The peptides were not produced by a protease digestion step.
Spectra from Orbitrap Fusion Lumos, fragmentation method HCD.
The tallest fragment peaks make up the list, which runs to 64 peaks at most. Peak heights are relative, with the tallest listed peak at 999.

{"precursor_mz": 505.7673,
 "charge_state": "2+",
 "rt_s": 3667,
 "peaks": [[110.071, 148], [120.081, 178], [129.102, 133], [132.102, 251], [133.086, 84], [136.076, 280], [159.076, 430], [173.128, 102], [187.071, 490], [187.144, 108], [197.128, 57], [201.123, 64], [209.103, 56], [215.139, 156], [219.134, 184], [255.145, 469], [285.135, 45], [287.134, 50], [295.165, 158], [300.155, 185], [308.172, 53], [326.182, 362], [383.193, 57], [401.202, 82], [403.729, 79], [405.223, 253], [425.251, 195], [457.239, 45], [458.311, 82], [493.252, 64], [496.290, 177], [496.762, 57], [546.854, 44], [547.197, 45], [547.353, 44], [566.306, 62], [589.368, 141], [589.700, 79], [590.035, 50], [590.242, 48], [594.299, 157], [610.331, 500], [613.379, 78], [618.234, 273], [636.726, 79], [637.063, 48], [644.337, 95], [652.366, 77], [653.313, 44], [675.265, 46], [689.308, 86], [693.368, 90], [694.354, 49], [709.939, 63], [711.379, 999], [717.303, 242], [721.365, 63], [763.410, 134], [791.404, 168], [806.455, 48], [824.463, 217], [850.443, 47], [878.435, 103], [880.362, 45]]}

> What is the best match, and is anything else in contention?
#1 DALTNAVAHV (confidence 99%)

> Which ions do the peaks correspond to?
711.379: y7
610.331: y6
187.071: b2
255.145: y2
159.076: a2
326.182: y3
824.463: y8
425.251: y4
300.155: b3
496.290: y5
215.139: internal LT
110.071: immonium H
187.144: internal LT-CO
693.368: y7-H2O
401.202: b4
403.729: y8-H2O++
496.762: parent-H2O++
197.128: internal LT-H2O
383.193: b4-H2O
209.103: internal AH
308.172: y3-H2O
287.134: internal TNA
694.354: y7-NH3
806.455: y8-H2O

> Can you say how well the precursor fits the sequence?
The calculated m/z equals 505.7669; accordingly, the error equals +0.8 ppm.

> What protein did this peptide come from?
Hemoglobin subunit alpha (HBA1, P69905), residues 65 to 74.

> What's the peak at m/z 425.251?
For m/z 425.251, the assignment is y4: the last 4 residues (VAHV), charge 1+.